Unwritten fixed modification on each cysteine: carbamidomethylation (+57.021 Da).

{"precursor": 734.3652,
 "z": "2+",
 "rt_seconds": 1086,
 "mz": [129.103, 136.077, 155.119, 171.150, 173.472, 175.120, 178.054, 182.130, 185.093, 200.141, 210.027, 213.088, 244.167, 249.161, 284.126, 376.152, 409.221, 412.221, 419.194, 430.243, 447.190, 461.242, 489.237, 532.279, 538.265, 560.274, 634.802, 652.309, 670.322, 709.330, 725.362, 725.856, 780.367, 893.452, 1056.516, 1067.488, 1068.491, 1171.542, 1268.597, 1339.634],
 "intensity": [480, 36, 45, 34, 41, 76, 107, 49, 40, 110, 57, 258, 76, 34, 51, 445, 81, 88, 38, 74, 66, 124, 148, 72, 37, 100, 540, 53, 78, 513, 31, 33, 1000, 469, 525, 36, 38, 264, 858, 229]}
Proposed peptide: KAPDYIAGNEAYR - firm, 99%
Chemical formula: C65H98N18O21; Precursor mass error: +0.3 ppm; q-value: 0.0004; Precursor neutral mass: 1466.716 Da; Residues whose order the peaks leave open: A11-Y12
Marked peaks: {"780.367": "y7", "1268.597": "y11", "634.802": "y11^2+", "1056.516": "y9", "709.330": "y6", "893.452": "y8", "376.152": "internal-PDY", "1171.542": "y10", "213.088": "internal-PD", "1339.634": "y12", "489.237": "internal-PDYI", "200.141": "b2", "560.274": "internal-PDYIA", "412.221": "b4", "409.221": "y3", "670.322": "y12^2+", "175.120": "y1", "447.190": "internal-APDY", "652.309": "y5", "284.126": "internal-APD", "182.130": "b2-H2O", "185.093": "internal-PD-CO", "538.265": "y4", "136.077": "immonium Y", "725.856": "prec-NH3^2+", "725.362": "prec-H2O^2+"}

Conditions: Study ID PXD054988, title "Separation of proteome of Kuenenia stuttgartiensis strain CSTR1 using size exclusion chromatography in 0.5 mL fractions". The sample was taken from Candidatus Kuenenia stuttgartensis. The sample: run type: fraction series; strain: CSTR1; material: cell extract; extract: size exclusion fraction F4 (0.5 mL); fraction: F4. Digestion: trypsin. Peptides were fragmented with HCD and the spectra were recorded on Orbitrap Fusion.